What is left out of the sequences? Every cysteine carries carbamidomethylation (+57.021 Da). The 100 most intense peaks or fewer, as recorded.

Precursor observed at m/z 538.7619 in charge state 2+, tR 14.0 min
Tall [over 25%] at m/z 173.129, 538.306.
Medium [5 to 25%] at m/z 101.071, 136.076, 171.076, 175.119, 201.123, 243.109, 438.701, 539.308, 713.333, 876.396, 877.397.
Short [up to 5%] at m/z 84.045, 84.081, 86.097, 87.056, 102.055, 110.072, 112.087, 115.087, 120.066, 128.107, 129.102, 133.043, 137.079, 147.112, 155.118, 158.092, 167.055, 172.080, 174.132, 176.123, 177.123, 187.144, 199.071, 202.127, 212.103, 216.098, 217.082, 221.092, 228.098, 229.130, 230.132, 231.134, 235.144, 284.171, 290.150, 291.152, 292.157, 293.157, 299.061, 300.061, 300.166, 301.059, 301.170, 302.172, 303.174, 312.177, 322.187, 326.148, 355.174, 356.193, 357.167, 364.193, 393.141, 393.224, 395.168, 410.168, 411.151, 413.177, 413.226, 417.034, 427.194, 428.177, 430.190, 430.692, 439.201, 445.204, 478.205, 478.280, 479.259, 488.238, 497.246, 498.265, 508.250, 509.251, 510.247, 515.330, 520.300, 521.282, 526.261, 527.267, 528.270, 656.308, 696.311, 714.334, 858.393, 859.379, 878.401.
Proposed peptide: TVYGENTHR (0.99)
Modified residues: none
Formula: C45H69N15O16
Theoretical neutral mass: 1075.5047 Da
Precursor error: +4.2 ppm
Cleavages seen: 8 of 8
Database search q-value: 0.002
Marked peaks: 84.045 imm. E-H2O, 87.056 imm. N, 102.055 imm. E, 110.072 imm. H, 112.087 imm. R-NH3, 136.076 imm. Y, 137.079 imm. Y isotope, 158.092 y1-NH3, 173.129 a2, 174.132 a2 isotope, 175.119 y1, 176.123 y1 isotope, 201.123 b2, 202.127 b2 isotope, 216.098 internal NT, 221.092 internal YG, 312.177 y2, 357.167 y6++, 364.193 b3, 413.226 y3, 430.190 y7-NH3++, 430.692 y7-NH3++ isotope, 438.701 y7++, 439.201 y7++ isotope, 488.238 y8++, 510.247 y4-NH3, 527.267 y4, 528.270 y4 isotope, 656.308 y5, 696.311 y6-NH3, 713.333 y6, 714.334 y6 isotope, 858.393 y7-H2O, 859.379 y7-NH3, 876.396 y7, 877.397 y7 isotope, 878.401 y7 2nd isotope

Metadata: Digestion of the proteins employed trypsin. Instrument: Q Exactive; fragmentation: HCD.